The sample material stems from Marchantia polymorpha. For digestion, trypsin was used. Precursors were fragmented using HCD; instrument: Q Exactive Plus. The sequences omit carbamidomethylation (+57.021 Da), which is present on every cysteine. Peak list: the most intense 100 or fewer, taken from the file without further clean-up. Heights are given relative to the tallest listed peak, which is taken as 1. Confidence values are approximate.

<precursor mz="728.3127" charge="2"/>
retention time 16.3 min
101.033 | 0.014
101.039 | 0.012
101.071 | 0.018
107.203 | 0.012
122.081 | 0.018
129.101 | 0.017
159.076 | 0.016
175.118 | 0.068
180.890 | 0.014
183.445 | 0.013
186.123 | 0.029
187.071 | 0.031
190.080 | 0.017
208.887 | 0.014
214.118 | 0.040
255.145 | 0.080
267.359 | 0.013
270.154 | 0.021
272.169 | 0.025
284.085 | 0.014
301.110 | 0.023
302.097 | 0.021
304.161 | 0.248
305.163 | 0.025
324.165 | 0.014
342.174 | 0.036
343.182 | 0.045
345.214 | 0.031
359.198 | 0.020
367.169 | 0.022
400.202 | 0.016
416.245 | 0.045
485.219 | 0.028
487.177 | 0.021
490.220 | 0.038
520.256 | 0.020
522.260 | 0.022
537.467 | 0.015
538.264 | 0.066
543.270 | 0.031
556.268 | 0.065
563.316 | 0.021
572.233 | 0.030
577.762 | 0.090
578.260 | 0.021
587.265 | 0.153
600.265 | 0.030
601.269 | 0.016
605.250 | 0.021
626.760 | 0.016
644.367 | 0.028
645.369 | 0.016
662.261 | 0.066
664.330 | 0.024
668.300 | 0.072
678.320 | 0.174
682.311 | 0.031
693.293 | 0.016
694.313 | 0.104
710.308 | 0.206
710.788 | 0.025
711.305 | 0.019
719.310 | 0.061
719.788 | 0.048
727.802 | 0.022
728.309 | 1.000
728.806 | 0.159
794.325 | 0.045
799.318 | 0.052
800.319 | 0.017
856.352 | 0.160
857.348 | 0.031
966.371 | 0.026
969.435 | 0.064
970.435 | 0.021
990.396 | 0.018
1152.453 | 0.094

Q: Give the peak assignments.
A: 175.118 = y1 +R; 304.161 = y2 +E; 490.220 = y4 +AD; 605.250 = y5 +D; 856.352 = y8 +GHG; 969.435 = y9 +L; 485.219 = y9++; 577.762 = y11++ +GQ; 187.071 = b2 +GE; 302.097 = b3 +D; 487.177 = b5 +GQ; 600.265 = b6 +L; 1152.453 = b12; 626.760 = y12-NH3++; 284.085 = b3-H2O; 159.076 = a2; 719.788 = precursor-NH3++; 728.309 = precursor++; 301.110 = internal-DGQ; 101.071 = imm. Q; 305.163 = y2 M+1; 578.260 = y11++ M+1; 601.269 = b6 M+1; 728.806 = precursor++ M+1; 857.348 = y8 M+1; 970.435 = y9 M+1

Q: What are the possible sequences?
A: GEDGQLGHGDADER
Confidence: probable, 90%
Competing matches: none found